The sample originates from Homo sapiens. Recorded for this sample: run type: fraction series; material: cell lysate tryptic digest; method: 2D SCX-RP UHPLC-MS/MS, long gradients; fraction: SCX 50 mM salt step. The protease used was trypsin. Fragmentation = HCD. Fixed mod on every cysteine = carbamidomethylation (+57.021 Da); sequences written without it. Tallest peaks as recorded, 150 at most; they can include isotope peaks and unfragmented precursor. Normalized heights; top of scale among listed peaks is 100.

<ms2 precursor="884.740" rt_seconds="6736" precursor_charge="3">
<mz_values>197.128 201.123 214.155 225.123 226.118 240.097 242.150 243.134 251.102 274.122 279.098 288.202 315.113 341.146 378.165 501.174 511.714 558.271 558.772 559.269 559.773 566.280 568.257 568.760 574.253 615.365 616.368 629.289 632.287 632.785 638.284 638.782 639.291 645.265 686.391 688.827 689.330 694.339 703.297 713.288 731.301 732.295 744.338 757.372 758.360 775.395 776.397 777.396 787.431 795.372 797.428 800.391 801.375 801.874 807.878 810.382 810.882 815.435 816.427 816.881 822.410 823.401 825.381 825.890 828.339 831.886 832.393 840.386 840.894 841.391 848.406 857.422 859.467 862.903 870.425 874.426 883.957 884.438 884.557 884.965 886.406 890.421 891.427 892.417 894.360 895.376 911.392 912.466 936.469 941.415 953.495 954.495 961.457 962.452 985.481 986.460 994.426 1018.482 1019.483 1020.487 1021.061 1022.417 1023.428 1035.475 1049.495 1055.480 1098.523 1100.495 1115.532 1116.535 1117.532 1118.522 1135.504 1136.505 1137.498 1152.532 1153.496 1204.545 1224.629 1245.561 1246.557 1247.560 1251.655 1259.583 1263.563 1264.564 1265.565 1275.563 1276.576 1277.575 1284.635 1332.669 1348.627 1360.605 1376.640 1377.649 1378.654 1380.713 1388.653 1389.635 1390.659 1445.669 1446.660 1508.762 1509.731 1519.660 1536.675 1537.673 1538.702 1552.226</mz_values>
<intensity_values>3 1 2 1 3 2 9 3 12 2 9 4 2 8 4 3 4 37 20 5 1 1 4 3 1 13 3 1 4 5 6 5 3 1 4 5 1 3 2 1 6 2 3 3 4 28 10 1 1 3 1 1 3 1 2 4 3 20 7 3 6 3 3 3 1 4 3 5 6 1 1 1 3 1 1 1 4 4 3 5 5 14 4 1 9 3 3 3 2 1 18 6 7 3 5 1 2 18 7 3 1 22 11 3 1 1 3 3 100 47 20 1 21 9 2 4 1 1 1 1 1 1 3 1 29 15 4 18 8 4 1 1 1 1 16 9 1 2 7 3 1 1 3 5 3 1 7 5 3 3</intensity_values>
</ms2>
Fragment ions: 288.202 y2 +IR, 615.365 y5 +PMV, 775.395 y6 +C, 890.421 y7 +D, 961.457 y8 +A, 1018.482 y9 +G, 1115.532 y10 +P, 558.271 y10++, 1275.563 y11 +C, 638.284 y11++, 1388.653 y12 +L, 279.098 b2 +DY, 378.165 b3 +V, 731.301 b6 +ESH, 894.360 b7 +Y, 1022.417 b8 +Q, 511.714 b8++, 1135.504 b9 +L, 568.257 b9++, 1263.563 b10 +Q, 632.287 b10++, 1376.640 b11 +L, 688.827 b11++, 1536.675 b12 +C, 870.425 y15-H2O++, 1259.583 y21-H2O++, 713.288 b6-H2O, 1245.561 b10-H2O, 1519.660 b12-NH3, 251.102 a2, 994.426 a8, 214.155 int. QL-CO, 226.118 int. PGA, 242.150 int. QL, 274.122 int. LC, 315.113 int. CPG, 341.146 int. PGAD, 501.174 int. PGADC, 558.772 y10++ isotope, 559.269 y10++ 2nd isotope, 559.773 y10++ 3rd isotope, 568.760 b9++ isotope, 616.368 y5 isotope, 632.785 b10++ isotope, 638.782 y11++ isotope, 689.330 b11++ isotope, 776.397 y6 isotope, 777.396 y6 2nd isotope, 891.427 y7 isotope, 1019.483 y9 isotope, 1020.487 y9 2nd isotope, 1023.428 b8 isotope, 1116.535 y10 isotope, 1117.532 y10 2nd isotope, 1136.505 b9 isotope, 1246.557 b10-H2O isotope, 1247.560 b10-H2O 2nd isotope, 1264.564 b10 isotope, 1265.565 b10 2nd isotope, 1276.576 y11 isotope, 1277.575 y11 2nd isotope, 1377.649 b11 isotope, 1378.654 b11 2nd isotope, 1537.673 b12 isotope
Proposed sequence: DYVESHYQLQLCPGADCPMVIR as its M+1 isotope
Match confidence: 0.90
Alternative assignments: none close
Modified residues: only the fixed ones
Elemental formula: C114H175N31O36S3
Theoretical neutral mass: 2650.1978 Da
Intensity explained: 72%
Source protein: E3 ubiquitin-protein ligase ARIH2 (ARIH2, O95376)
Neutral mass: 2651.198 Da (M+1 peak)
Order taken from the database: D1-Y2, E4-H6, P18-V20, I21-R22